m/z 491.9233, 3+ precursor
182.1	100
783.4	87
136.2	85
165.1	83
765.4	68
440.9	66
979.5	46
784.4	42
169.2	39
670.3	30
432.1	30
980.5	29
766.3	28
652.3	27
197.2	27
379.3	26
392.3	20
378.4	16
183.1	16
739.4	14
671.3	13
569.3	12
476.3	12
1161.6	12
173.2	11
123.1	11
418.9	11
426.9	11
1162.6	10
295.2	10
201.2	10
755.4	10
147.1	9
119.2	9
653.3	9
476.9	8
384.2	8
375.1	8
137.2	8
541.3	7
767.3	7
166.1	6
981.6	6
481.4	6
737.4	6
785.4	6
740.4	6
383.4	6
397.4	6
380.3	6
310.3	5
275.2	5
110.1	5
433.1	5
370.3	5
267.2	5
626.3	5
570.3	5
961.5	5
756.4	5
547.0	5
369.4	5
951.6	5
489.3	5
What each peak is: 182.1 [y1]; 295.2 [y2]; 432.1 [b3]; 569.3 [b4]; 670.3 [b5]; 783.4 [b6]; 392.3 [b6^2]; 440.9 [b7^2]; 979.5 [b8]; 547.0 [b9^2]; 165.1 [y1-NH3]; 652.3 [b5-H2O]; 765.4 [b6-H2O]; 383.4 [b6-H2O^2]; 961.5 [b8-H2O]; 481.4 [b8-H2O^2]; 1161.6 [b10-H2O]; 267.2 [a2]; 541.3 [a4]; 110.1 [imm(H)]; 136.2 [imm(Y)]; 433.1 [b3 isotope]; 570.3 [b4 isotope]; 653.3 [b5-H2O isotope]; 671.3 [b5 isotope]; 766.3 [b6-H2O isotope]; 784.4 [b6 isotope]; 980.5 [b8 isotope]; 1162.6 [b10-H2O isotope]
Peptide matches:
  MYHHTIPVISLY - confident, 99%
Modified residues: none
Elemental formula: C70H104N16O17S
Theoretical neutral mass: 1472.7486 Da
Precursor mass error: -0.4 ppm
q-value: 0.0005
Source protein: Alanine--glyoxylate aminotransferase (AGXT, P21549)
Protein positions: 259-270
Organism: Homo sapiens

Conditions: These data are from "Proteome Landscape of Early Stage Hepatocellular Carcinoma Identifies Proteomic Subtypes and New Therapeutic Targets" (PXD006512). This sample is of Homo sapiens origin. The digest was prepared with trypsin. Run on Orbitrap Fusion, fragmented with HCD. Fragments were measured at unit resolution, so match them within 0.5 m/z.